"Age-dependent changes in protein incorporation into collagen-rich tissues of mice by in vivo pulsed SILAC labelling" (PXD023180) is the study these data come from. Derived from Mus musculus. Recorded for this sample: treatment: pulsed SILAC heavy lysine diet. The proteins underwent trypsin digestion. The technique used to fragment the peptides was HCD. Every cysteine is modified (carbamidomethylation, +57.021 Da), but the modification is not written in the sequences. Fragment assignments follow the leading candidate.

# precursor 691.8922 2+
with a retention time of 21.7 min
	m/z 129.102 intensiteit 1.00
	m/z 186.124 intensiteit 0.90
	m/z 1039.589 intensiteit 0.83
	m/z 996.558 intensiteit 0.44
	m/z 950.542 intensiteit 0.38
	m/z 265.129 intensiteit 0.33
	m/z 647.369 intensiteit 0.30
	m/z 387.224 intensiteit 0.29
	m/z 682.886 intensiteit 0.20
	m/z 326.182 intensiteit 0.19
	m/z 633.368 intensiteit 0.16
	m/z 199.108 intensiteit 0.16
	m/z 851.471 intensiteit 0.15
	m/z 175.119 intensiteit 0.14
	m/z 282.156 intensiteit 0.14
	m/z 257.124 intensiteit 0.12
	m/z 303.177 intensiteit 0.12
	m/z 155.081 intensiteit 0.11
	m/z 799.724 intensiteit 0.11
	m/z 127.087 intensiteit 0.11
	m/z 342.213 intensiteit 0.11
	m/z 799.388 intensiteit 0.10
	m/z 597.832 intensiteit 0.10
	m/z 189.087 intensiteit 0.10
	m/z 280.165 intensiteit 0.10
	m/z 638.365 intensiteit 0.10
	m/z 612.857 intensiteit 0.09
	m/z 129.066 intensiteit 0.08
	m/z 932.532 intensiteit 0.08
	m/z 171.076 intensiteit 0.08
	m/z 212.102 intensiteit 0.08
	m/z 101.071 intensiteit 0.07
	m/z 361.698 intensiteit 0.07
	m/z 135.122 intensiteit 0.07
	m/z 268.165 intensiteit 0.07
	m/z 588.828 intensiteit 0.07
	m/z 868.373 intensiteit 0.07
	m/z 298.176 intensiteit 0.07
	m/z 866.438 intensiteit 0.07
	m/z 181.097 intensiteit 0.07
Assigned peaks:
  1039.589 y10
  996.558 b10
  647.369 b13 2+
  387.224 y4
  682.886 precursor-H2O 2+
  326.182 b4-H2O
  597.832 b12 2+
  280.165 int PTV-H2O
  638.365 b13-H2O 2+
  612.857 y12 2+
  588.828 b12-H2O 2+
  298.176 int PTV
Sequence: GTGKPSRPSKPTVA
How sure: 85%
Modified residues: none | Chemical formula: C59H103N19O19 | Calculated monoisotopic mass: 1381.7678 Da | Mass error: +1.5 ppm | Explained intensity: 35% | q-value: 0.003 | Source protein: Titin (Ttn, A2ASS6) | Location: 31802-31815 | Peptide ends: one end was not made by the enzyme | Residues the ladder does not order: G1-T2, G3-K4, P5-K10, P11-T12